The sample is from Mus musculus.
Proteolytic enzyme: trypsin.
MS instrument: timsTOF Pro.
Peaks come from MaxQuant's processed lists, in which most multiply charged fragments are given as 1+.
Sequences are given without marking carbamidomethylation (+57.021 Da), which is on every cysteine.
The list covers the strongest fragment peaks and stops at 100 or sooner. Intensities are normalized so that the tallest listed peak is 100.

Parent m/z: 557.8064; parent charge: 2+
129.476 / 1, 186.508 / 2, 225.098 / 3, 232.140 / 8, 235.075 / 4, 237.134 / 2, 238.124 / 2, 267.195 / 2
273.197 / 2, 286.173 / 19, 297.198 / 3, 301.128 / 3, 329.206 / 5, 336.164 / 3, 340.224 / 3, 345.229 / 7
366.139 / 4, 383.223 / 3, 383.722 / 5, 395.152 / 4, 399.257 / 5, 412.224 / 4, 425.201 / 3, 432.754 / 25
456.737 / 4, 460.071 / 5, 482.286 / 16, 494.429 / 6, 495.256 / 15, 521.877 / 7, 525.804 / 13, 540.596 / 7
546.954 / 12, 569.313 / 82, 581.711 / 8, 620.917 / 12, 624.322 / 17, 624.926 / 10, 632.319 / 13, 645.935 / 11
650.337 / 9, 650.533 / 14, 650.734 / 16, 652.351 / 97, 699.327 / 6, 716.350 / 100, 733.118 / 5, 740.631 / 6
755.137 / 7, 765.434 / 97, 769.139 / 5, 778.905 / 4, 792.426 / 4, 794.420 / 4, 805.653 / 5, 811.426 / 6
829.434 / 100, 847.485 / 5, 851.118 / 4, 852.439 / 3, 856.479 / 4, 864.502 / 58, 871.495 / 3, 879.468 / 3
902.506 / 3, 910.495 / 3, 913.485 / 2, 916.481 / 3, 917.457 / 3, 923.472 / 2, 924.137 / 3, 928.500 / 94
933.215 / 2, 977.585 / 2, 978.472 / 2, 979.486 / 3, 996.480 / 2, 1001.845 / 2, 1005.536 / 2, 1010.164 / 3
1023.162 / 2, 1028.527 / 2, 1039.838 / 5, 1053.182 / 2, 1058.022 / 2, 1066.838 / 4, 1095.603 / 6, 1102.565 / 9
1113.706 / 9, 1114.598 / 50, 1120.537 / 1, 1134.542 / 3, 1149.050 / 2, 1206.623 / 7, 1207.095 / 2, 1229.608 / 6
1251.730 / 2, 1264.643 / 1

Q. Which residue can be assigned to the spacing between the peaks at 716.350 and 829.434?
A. For a gap of 113.084, the match is leucine or isoleucine (L/I), with residue mass 113.084.

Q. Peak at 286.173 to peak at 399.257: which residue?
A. The gap amounts to 113.084; the matching residue is leucine or isoleucine (L/I) at residue mass 113.084.

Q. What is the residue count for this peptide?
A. Peptide length = 10 residues.

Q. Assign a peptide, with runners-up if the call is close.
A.
1. SVVLM(+15.99)SHLGR	firm, 99%

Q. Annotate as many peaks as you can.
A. 232.140 = y2, 286.173 = b3, 345.229 = y3, 399.257 = b4, 482.286 = y4, 525.804 = p-CH4SO 2+, 569.313 = y5, 652.351 = y6-CH4SO, 699.327 = y6-NH3, 716.350 = y6, 765.434 = y7-CH4SO, 811.426 = y7-H2O, 829.434 = y7, 864.502 = y8-CH4SO, 910.495 = y8-H2O, 928.500 = y8, 1114.598 = p

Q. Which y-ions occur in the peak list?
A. y2, y3, y4, y5, y6, y7 and y8.

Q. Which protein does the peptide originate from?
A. Phosphoglycerate kinase 1 (Pgk1, P09411), residues 57 to 66; it is shared, with other genes numbering 1.

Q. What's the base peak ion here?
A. m/z 716.350 represents y6, namely the last 6 residues (MSHLGR), charge 1+.

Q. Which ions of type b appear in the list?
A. b3 and b4.